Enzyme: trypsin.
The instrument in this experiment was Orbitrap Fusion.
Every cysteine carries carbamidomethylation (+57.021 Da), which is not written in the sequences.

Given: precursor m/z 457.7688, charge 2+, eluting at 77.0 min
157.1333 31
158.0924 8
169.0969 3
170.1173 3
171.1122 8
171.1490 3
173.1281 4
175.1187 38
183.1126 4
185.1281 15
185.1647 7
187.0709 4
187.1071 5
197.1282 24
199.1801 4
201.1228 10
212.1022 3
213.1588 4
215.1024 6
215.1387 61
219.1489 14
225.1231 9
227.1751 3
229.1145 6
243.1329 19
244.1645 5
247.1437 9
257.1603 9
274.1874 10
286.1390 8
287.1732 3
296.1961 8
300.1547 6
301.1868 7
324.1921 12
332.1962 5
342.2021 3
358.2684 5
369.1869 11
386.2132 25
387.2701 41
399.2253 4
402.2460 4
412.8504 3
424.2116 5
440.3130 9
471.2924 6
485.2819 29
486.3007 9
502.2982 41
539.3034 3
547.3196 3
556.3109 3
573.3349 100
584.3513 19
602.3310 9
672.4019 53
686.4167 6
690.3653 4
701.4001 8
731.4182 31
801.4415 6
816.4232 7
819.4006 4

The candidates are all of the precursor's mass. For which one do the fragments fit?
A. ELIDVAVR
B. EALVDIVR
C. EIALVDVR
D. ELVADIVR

D fits best. Per candidate, the matched b and y ions number 4 for A, 5 for B, 5 for C and 9 for D.

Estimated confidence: high, 99%
Peak labels:
y1-NH3 158.0924
internal VA 171.1122
y1 175.1187
internal LV-CO 185.1647
internal AD 187.0709
internal LV 213.1588
a2 215.1387
b2-H2O 225.1231
b2 243.1329
y2-NH3 257.1603
y2 274.1874
internal VAD 286.1390
y5++ 287.1732
internal ADI 300.1547
b3-H2O 324.1921
b3 342.2021
y3 387.2701
internal LVAD 399.2253
y4 502.2982
y5-NH3 556.3109
y5 573.3349
y6 672.4019